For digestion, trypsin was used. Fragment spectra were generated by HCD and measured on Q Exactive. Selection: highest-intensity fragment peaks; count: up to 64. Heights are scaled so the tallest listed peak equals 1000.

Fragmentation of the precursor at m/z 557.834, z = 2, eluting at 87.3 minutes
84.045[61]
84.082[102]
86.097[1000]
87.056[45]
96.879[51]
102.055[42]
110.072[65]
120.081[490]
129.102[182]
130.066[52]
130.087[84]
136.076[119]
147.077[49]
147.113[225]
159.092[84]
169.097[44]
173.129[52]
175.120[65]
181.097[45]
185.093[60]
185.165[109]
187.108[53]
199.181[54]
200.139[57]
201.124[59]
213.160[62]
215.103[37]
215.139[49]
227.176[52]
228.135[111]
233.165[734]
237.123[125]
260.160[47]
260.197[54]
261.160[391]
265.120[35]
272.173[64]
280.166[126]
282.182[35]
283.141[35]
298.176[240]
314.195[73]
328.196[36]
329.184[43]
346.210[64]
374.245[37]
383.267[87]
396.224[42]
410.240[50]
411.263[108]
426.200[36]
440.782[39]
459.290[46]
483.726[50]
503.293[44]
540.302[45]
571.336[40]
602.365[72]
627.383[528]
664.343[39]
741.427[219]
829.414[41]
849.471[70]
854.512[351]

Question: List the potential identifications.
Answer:
#1 FILNPALQAK (0.99)

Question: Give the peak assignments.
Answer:
* 84.045 = imm Q-NH3
* 84.082 = imm K-NH3
* 86.097 = imm L/I
* 87.056 = imm N
* 120.081 = imm F
* 129.102 = y1-H2O
* 130.087 = y1-NH3
* 147.113 = y1
* 169.097 = internal PA
* 199.181 = internal IL-CO
* 200.139 = y2-H2O
* 201.124 = y2-NH3
* 227.176 = internal IL
* 228.135 = internal LN
* 233.165 = a2
* 261.160 = b2
* 282.182 = internal PAL
* 283.141 = internal NPA
* 314.195 = y6^2+
* 328.196 = y3-H2O
* 329.184 = y3-NH3
* 346.210 = y3
* 374.245 = b3
* 396.224 = internal LNPA
* 410.240 = internal PALQ
* 459.290 = y4
* 627.383 = y6
* 741.427 = y7
* 854.512 = y8

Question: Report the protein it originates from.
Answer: Aspartokinase (HOM3, P10869), residues 100 to 109.